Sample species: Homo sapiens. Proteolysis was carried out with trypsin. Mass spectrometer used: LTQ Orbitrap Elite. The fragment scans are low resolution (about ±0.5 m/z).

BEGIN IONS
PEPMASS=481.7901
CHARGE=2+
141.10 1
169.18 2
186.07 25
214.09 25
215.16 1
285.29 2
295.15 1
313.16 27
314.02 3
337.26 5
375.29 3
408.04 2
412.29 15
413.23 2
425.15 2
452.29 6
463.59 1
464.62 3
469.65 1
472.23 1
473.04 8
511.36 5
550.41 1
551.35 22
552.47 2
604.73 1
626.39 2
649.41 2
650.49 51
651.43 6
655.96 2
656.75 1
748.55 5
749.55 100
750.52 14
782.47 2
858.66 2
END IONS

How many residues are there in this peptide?
Peptide length = 9 residues.

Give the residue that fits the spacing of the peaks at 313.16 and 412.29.
Measured gap 99.13 versus residue mass 99.07: a match to valine (V).

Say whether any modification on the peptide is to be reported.
Yes. Mods: a heavy SILAC label on R9.

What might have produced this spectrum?
NVVVVDGVR[Label:13C(6)] (99%)

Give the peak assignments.
a2 = 186.07 | b2 = 214.09 | b3 = 313.16 | y3 = 337.26 | y7 2+ = 375.29 | b4 = 412.29 | b4 isotope = 413.23 | y4 = 452.29 | precursor-H2O 2+ = 473.04 | b5 = 511.36 | y5 = 551.35 | y5 isotope = 552.47 | b6 = 626.39 | y6 = 650.49 | y6 isotope = 651.43 | y7 = 749.55 | y7 isotope = 750.52 | b8 = 782.47

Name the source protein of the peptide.
Trifunctional enzyme subunit beta, mitochondrial (HADHB, P55084), residues 53 to 61.

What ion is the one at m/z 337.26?
m/z 337.26 is identified as y3, representing the last 3 residues (GVR), charge 1+.

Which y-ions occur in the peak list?
y3, y4, y5, y6 and y7.